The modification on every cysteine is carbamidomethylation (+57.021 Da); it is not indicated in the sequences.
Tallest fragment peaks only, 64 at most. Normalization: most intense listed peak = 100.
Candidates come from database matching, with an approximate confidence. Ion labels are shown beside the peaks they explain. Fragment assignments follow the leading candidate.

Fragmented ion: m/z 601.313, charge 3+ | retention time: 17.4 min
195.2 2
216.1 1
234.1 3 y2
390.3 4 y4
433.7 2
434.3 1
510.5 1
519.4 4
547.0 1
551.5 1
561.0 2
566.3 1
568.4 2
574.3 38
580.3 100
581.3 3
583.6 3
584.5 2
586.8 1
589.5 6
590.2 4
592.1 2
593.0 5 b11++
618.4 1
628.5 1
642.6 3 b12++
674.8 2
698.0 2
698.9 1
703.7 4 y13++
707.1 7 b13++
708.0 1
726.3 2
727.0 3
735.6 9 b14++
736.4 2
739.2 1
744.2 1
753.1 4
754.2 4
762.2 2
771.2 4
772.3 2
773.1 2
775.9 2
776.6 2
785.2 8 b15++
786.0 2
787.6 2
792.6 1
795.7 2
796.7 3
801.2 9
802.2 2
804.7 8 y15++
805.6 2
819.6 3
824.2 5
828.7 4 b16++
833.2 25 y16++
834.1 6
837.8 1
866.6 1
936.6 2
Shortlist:
1. HGTTRSLLGNM[Oxidation]VEGVSK [almost certain, 99%]
PTMs: oxidation on M11
Chemical formula: C74H128N24O26S
Monoisotopic mass: 1800.9152 Da
Intensity explained: 24%
From protein: Large ribosomal subunit protein uL6 (rplF, P46898)
Position in protein: 66-82
Protein's organism: Bacillus subtilis
Specificity: one end was not made by the enzyme
Residues the ladder does not order: R5-M11

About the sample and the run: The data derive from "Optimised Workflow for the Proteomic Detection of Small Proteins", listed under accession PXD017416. In terms of species, the sample is from Bacillus subtilis subsp. subtilis str. 168. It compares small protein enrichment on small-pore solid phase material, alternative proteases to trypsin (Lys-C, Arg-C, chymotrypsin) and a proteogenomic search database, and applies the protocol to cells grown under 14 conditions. Sample details: strain: 168 trp+; material: cells (intracellular proteins); extract: Lys-C digest; method: LTQ Orbitrap Elite, CID. Digestion protease: trypsin. Peptide fragmentation: CID. Fragment tolerance: 0.5 m/z.